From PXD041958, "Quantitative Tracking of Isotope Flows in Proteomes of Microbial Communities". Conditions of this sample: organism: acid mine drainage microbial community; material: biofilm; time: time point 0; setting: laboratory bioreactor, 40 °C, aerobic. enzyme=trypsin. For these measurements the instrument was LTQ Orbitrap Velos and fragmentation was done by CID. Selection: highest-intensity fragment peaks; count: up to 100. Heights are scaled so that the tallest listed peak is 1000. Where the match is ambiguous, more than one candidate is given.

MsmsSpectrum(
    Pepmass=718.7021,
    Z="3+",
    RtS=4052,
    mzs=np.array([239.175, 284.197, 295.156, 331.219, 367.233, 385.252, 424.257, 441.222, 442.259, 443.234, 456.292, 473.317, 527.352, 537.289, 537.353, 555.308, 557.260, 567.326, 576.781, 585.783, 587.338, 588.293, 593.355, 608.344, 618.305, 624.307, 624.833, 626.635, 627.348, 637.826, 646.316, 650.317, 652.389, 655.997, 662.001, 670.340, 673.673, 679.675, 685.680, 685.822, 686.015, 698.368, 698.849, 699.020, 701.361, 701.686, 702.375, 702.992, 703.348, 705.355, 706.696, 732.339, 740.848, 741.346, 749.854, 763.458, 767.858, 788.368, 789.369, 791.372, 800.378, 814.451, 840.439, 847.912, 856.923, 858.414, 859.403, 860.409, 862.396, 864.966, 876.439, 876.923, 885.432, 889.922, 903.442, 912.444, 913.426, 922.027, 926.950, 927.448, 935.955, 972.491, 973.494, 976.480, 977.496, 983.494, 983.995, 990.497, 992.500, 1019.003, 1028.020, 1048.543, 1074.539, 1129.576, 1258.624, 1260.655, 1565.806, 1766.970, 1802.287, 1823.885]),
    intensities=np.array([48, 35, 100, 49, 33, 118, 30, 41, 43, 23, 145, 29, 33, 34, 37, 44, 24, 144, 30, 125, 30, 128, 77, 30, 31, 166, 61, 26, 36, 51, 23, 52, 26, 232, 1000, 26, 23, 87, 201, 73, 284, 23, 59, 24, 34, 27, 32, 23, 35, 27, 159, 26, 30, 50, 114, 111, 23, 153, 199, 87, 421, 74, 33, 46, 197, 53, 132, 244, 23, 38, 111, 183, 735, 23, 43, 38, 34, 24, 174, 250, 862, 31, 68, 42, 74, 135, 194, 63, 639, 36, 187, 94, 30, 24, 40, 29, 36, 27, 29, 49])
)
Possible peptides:
- VALTGLTQAEYFRDEERR 0.99
Mods: none
Formula: C93H148N28O31
Mass error: -1.0 ppm
Explained intensity: 63%
Bond coverage: 13 of 17
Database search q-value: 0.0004
Neutral mass: 2153.084 Da
Order not shown by the fragments: A9-E10, Y11-D14
Fragment annotation:
mz,ion
662.001,y16+++
935.955,y15++
885.432,y14++
992.500,y16++
800.378,y12++
686.015,y17+++ iso1
927.448,y15-NH3++
685.680,y17+++
856.923,y13++
983.995,y16-NH3++
1028.020,y17++
876.923,y14-NH3++
926.950,y15-H2O++
624.307,y15+++
983.494,y16-H2O++
585.783,y8++
749.854,y11++
295.156,y4++
791.372,y12-H2O++
685.822,y10++
990.497,b17++
741.346,y11-NH3++
1823.885,b16+
331.219,y2+
847.912,b15++
903.442,b16-H2O++
912.444,b16++
1565.806,b14+
1019.003,y17-H2O++
284.197,b3+
367.233,b4-H2O+
576.781,y8-H2O++
424.257,b5-H2O+
740.848,y11-H2O++
1129.576,b11-H2O+
443.234,y3-NH3+